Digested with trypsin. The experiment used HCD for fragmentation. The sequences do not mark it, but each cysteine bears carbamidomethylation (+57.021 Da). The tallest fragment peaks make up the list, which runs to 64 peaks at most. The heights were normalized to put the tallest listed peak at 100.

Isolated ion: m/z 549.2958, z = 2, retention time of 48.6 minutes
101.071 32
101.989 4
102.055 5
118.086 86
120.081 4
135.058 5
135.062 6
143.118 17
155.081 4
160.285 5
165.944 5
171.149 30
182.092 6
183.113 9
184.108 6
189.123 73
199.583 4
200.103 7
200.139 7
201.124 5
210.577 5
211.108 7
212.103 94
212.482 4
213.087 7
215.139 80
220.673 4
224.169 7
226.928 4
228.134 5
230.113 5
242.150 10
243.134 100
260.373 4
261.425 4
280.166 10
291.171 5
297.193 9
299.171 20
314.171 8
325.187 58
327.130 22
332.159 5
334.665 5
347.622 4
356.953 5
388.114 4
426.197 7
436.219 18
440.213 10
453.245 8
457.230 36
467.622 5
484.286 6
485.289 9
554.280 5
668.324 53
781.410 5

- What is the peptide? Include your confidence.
  - LEVDPNIQAV, probability 99%

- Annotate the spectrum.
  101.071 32 immonium Q
101.989 4 n/a
102.055 5 immonium E
118.086 86 y1
120.081 4 n/a
135.058 5 n/a
135.062 6 n/a
143.118 17 n/a
155.081 4 n/a
160.285 5 n/a
165.944 5 n/a
171.149 30 n/a
182.092 6 n/a
183.113 9 n/a
184.108 6 internal-PN-CO
189.123 73 y2
199.583 4 n/a
200.103 7 internal-QA
200.139 7 internal-NI-CO
201.124 5 n/a
210.577 5 n/a
211.108 7 n/a
212.103 94 internal-PN
212.482 4 n/a
213.087 7 internal-DP
215.139 80 a2
220.673 4 n/a
224.169 7 n/a
226.928 4 n/a
228.134 5 internal-NI
230.113 5 n/a
242.150 10 internal-IQ
243.134 100 b2
260.373 4 n/a
261.425 4 n/a
280.166 10 n/a
291.171 5 n/a
297.193 9 n/a
299.171 20 y3-H2O
314.171 8 n/a
325.187 58 internal-PNI
327.130 22 internal-DPN
332.159 5 n/a
334.665 5 n/a
347.622 4 n/a
356.953 5 n/a
388.114 4 n/a
426.197 7 internal-VDPN
436.219 18 n/a
440.213 10 internal-DPNI
453.245 8 internal-PNIQ
457.230 36 b4
467.622 5 n/a
484.286 6 n/a
485.289 9 n/a
554.280 5 b5
668.324 53 b6
781.410 5 b7

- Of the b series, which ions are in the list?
  b2, b4, b5, b6 and b7.

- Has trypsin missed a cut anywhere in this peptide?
  No.